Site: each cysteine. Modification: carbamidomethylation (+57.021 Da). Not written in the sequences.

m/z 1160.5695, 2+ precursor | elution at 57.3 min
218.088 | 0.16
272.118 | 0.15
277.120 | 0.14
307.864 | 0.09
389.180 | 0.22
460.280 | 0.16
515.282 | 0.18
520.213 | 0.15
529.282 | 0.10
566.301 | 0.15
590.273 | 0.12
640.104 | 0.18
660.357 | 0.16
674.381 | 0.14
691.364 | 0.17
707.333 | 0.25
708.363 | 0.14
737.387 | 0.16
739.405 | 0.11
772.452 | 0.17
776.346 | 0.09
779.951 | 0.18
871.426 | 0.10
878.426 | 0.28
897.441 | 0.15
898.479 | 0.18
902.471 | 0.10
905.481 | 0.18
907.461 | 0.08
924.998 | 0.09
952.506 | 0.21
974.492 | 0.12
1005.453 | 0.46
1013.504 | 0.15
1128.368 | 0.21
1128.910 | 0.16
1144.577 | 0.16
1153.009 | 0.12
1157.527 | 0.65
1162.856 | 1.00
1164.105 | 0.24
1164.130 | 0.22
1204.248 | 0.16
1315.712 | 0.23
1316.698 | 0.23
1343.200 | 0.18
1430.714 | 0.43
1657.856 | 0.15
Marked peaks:
460.280 y4
772.452 y7
566.301 y10++
1315.712 y12
1430.714 y13
1657.856 y15
1005.453 b9
Potential peptides:
* EDSIAFQVDPSMDLALQELAK, probability 0.90
Mods: none | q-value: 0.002 | Residues whose order the peaks leave open: E1-F6, Q7-V8, P10-S11, M12-L14, A15-Q17, E18-K21

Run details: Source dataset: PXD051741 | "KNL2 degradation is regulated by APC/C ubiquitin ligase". Sampled organism(s): Arabidopsis thaliana. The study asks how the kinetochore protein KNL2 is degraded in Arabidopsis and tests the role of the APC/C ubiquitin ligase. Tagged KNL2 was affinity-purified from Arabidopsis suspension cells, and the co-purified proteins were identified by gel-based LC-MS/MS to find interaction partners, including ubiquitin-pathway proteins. Sample conditions: extract: IgG bead affinity purification, in-gel tryptic digest. Enzyme used for proteolysis: trypsin. These spectra were measured on maXis.